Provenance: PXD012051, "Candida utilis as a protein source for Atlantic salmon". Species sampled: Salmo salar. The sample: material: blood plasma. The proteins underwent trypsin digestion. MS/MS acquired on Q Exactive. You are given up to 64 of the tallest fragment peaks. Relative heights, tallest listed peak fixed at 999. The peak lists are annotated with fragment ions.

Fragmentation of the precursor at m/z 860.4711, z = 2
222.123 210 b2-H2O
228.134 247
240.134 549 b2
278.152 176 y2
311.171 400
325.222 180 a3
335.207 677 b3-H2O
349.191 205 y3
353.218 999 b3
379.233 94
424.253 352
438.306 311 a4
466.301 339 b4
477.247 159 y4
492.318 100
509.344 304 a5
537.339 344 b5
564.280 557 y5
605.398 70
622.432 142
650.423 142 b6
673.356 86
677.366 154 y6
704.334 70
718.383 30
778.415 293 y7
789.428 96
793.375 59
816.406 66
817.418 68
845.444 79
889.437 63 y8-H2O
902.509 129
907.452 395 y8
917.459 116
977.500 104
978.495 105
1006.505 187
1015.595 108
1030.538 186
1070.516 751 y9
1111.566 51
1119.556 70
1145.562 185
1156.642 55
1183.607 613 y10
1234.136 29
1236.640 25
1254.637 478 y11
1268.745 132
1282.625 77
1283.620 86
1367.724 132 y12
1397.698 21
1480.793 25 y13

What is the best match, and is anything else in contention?
- (-17.03)-QKLLALYETISQAMK (prob. 99%)

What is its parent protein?
Apolipoprotein A-I isoform X1 (LOC100136573, A0A1S3NQ06), residues 247 to 261 (other genes whose proteins hold it: 1).